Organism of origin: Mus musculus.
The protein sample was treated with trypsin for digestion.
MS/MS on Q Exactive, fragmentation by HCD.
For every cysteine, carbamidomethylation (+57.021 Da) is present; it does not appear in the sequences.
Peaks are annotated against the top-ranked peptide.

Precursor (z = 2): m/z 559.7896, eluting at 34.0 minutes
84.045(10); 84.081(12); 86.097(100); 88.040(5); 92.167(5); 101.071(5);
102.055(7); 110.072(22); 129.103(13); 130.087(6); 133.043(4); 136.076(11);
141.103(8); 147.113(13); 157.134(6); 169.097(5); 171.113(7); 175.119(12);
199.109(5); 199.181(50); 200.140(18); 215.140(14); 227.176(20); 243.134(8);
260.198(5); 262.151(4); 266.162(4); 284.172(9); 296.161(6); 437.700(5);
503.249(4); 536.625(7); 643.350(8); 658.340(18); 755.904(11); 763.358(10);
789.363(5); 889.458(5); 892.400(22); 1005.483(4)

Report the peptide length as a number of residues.
9 amino acid residues.

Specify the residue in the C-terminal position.
K = lysine.

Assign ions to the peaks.
- imm L/I, 86.097
- a2, 199.181
- imm H, 110.072
- y7, 892.400
- b2, 227.176
- internal LE-CO, 215.140
- y1-H2O, 129.103
- y1, 147.113
- imm K-NH3, 84.081
- imm E-H2O, 84.045
- y6, 763.358
- y2, 284.172
- internal LE, 243.134
- imm E, 102.055
- y1-NH3, 130.087
- y7-H2O²⁺, 437.700
- y8²⁺, 503.249
- y8, 1005.483
- y2-H2O, 266.162
- imm C(cam), 133.043

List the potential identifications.
* LLEACTFHK (confidence 0.99)

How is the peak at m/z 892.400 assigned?
The signal at m/z 892.400 is annotated y7: the last 7 residues (EACTFHK), charge 1+.